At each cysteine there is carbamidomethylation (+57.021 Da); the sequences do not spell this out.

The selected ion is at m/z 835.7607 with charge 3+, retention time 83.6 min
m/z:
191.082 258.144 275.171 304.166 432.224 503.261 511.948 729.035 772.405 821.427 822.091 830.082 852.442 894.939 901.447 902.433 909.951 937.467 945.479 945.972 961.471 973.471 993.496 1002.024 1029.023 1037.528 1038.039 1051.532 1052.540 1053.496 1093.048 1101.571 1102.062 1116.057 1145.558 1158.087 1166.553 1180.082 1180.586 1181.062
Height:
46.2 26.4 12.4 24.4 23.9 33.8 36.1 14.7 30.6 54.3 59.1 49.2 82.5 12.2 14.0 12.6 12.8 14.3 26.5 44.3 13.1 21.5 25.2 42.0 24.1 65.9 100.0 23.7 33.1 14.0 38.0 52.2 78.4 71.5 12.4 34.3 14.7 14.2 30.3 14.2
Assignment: [+43.0058]-FLQALADGSSRLRESEGLQEQK
ID confidence: probable, 90%
Modifications: carbamylation on the N-terminus
Precursor error: -0.7 ppm
Intensity explained: 61%
Organism: Homo sapiens
Neutral mass: 2504.260 Da
Stretches of unproven order: G8-Q19
Interpreted peaks: 275.171 (y2), 852.442 (y15++), 909.951 (y16++), 945.479 (y17++), 1037.528 (y19++), 1101.571 (y20++), 772.405 (y21+++), 191.082 (b1), 304.166 (b2), 432.224 (b3), 503.261 (b4), 1051.532 (b19++), 1116.057 (b20++), 1180.082 (b21++), 258.144 (y2-NH3), 901.447 (y16-NH3++), 993.496 (y18-NH3++), 1029.023 (y19-NH3++), 1093.048 (y20-NH3++), 830.082 (p-NH3+++), 1038.039 (y19++ iso1), 1180.586 (b21++ iso1)

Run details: Organism of origin: Homo sapiens. The sample: strain: U2OS; treatment: untreated; time: 0 h; extract: His10-SUMO-2 conjugate purification (denaturing). Protein digestion was performed with trypsin. The experiment used HCD for fragmentation.